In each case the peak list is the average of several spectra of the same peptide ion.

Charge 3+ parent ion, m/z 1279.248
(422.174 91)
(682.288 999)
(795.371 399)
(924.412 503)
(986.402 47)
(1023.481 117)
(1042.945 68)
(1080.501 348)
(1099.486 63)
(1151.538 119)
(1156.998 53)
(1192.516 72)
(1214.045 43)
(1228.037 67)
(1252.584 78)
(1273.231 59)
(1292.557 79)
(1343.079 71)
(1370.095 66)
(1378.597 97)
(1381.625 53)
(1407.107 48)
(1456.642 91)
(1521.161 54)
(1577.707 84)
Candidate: LVGPEGEEHEFDAPDDAYILDAAETAGVELPYSC[Carbamidomethyl]R - 90%
Chemical formula: C167H247N41O61S
Taxon: Zea mays
Order not shown by the fragments: L1-Y18, P31-Y32, S33-R35
Assignments: 422.174 is y(3); 682.288 is y(5); 795.371 is y(6); 924.412 is y(7); 1023.481 is y(8); 1080.501 is y(9); 1151.538 is y(10); 1252.584 is y(11); 1381.625 is y(12); 986.402 is b(18)^2; 1042.945 is b(19)^2; 1099.486 is b(20)^2; 1156.998 is b(21)^2; 1192.516 is b(22)^2; 1228.037 is b(23)^2; 1292.557 is b(24)^2; 1343.079 is b(25)^2; 1378.597 is b(26)^2; 1407.107 is b(27)^2; 1456.642 is b(28)^2; 1521.161 is b(29)^2; 1577.707 is b(30)^2; 1273.231 is precursor-18^3

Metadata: The sample was prepared from Zea mays. Frag. method: CID.